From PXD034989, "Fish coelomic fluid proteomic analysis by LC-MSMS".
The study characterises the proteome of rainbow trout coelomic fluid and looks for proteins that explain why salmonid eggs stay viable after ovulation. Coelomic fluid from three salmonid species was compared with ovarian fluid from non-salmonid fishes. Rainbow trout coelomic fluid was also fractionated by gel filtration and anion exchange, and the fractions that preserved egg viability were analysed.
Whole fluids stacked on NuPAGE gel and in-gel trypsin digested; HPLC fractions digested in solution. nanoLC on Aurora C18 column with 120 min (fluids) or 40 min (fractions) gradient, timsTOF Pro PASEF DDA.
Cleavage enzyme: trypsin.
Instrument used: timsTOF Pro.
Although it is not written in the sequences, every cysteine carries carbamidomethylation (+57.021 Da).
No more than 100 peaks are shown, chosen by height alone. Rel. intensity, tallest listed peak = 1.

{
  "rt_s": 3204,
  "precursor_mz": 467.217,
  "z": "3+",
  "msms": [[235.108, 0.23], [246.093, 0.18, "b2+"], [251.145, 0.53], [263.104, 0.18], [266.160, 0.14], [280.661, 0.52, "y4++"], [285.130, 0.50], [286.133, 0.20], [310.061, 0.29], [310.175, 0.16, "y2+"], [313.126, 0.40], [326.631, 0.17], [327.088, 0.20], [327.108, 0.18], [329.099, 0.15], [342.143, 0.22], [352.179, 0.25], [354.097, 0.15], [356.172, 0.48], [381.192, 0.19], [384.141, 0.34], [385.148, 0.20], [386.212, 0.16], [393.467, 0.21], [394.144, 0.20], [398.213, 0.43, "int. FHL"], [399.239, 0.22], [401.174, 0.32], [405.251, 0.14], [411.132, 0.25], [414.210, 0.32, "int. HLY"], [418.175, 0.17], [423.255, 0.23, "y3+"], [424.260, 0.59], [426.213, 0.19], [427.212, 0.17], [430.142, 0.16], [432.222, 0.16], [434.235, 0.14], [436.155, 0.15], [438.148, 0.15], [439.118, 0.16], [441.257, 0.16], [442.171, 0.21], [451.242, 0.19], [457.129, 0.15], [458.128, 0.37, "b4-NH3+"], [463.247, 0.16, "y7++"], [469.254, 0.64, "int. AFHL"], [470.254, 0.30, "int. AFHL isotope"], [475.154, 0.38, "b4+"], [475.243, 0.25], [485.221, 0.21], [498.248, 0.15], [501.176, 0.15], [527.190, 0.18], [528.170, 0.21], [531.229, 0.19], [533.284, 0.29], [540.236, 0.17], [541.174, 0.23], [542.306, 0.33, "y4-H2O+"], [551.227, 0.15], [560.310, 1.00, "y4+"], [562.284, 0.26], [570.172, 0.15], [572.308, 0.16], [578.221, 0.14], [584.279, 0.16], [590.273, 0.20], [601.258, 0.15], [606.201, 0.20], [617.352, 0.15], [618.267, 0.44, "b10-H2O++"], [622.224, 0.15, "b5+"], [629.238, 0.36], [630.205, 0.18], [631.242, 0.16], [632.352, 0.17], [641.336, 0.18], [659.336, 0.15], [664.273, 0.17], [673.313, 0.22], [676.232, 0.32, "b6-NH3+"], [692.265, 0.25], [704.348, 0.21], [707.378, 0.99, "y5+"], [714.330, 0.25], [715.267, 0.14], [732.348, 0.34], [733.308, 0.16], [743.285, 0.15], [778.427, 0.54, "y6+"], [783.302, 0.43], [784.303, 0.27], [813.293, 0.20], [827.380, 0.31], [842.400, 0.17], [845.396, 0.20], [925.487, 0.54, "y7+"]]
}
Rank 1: MNNDFAFHLYK
How sure: 99%
Monoisotopic mass: 1398.6391 Da; Share of listed intensity explained: 31%; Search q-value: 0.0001; Measured neutral mass: 1398.629 Da; Residues whose order the peaks leave open: M1-N2, N3-D4, Y10-K11